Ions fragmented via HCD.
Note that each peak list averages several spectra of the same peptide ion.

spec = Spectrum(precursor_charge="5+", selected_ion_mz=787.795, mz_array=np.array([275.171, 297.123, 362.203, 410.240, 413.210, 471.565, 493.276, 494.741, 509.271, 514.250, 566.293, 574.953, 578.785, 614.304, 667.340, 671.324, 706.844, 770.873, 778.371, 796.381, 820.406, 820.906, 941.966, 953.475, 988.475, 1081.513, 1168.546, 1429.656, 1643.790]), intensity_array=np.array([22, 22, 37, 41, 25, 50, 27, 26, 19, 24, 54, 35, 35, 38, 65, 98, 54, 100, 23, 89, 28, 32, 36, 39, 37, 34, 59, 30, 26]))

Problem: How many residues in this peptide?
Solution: A total of 38 residues.

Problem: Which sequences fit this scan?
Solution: HAHLTHQYPAANAQVTAAPQAITLNFSEGVETGFSGAK (0.99)

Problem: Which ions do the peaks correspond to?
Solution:
275.171	y3
362.203	y4
410.240	PQAI internal
413.210	b7(2+)
471.565	b13(3+)
494.741	b8(2+)
509.271	y5
514.250	b14(3+)
566.293	y6
578.785	b10(2+)
614.304	b11(2+)
667.340	y7
671.324	b12(2+)
706.844	b13(2+)
770.873	b14(2+)
778.371	y8-18
796.381	y8
820.406	b15(2+)
820.906	b15(2+) M+1
941.966	b18(2+)
988.475	b8
1081.513	y11
1168.546	y12
1429.656	y14
1643.790	y16

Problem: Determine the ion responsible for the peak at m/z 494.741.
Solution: It is b8(2+) at m/z 494.741: the first 8 residues (HAHLTHQY), charge 2+.

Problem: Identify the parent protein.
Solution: Protein YobA (yobA, P0AA57), residues 27 to 64.

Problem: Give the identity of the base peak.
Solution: The peak at m/z 770.873 is b14(2+): the first 14 residues (HAHLTHQYPAANAQ), charge 2+.